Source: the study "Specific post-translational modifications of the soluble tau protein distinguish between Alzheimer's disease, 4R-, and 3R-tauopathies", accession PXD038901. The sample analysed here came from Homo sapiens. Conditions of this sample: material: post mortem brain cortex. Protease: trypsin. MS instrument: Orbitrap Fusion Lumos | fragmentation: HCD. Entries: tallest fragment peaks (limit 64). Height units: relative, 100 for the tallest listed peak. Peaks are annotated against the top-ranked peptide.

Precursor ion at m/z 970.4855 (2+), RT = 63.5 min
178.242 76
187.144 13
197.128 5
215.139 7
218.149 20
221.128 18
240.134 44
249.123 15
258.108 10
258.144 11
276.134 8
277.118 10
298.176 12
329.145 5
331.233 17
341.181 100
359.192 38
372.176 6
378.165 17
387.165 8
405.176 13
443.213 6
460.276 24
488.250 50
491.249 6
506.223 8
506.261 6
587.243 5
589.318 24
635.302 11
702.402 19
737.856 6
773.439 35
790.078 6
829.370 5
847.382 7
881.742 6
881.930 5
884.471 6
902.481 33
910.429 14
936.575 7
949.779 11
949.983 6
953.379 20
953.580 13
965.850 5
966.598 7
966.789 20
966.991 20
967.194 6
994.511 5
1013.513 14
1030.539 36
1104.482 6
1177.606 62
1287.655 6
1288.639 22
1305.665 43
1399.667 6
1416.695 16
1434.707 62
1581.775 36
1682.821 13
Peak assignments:
218.149 y2
331.233 y3
460.276 y4
589.318 y5
702.402 y6
773.439 y7
902.481 y8
1030.539 y9
1177.606 y10
1305.665 y11
1434.707 y12
1581.775 y13
1682.821 y14
258.144 b2
359.192 b3
506.261 b4
635.302 b5
910.429 b7
884.471 y8-H2O
1013.513 y9-NH3
1287.655 y11-H2O
1288.639 y11-NH3
1416.695 y12-H2O
240.134 b2-H2O
341.181 b3-H2O
488.250 b4-H2O
187.144 IT-CO internal
197.128 IT-H2O internal
215.139 IT internal
221.128 TF-CO internal
249.123 TF internal
258.108 EQ internal
276.134 QF internal
277.118 FE internal
329.145 QEA internal
372.176 LEE internal
378.165 TFE internal
387.165 FEQ-H2O internal
405.176 FEQ internal
443.213 EALE internal
491.249 ITFE internal
506.223 TFEQ internal
Best candidate: [Carbamyl]-TITFEQFQEALEELAK - high
Chemical formula: C87H134N20O30
Theoretical neutral mass: 1938.9575 Da
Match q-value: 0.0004
From protein: Tubulin polymerization-promoting protein (TPPP, O94811)
Location: 110-125